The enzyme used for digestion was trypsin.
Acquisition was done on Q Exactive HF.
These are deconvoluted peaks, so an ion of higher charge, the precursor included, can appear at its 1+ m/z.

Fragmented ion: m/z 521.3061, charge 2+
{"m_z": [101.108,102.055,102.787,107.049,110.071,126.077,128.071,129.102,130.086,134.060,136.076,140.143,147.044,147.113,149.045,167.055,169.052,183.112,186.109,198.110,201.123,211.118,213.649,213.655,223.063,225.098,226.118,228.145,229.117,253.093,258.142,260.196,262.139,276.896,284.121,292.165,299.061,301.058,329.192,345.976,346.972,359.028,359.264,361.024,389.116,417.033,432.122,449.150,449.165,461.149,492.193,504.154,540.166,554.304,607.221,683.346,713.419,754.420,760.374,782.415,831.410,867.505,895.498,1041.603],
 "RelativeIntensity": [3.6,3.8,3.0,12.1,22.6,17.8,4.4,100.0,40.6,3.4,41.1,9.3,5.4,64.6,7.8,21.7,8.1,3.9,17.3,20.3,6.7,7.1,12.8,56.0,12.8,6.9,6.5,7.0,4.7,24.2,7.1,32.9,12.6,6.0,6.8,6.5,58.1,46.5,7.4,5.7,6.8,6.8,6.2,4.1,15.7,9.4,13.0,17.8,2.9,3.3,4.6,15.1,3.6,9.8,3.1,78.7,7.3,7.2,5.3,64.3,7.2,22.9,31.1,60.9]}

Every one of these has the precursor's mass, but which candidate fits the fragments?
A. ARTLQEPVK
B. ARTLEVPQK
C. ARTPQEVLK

The answer is C, ARTPQEVLK. How many b and y ions does each candidate match? 5 for A, 5 for B and 10 for C.

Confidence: 99%
Peak annotations:
101.108 → imm. K
102.055 → imm. E
129.102 → y1-H2O
130.086 → y1-NH3
147.113 → y1
211.118 → b2-NH3
228.145 → b2
260.196 → y2
329.192 → b3
359.264 → y3
554.304 → b5
683.346 → b6
713.419 → y6
754.420 → a7
782.415 → b7
867.505 → a8
895.498 → b8
1041.603 → prec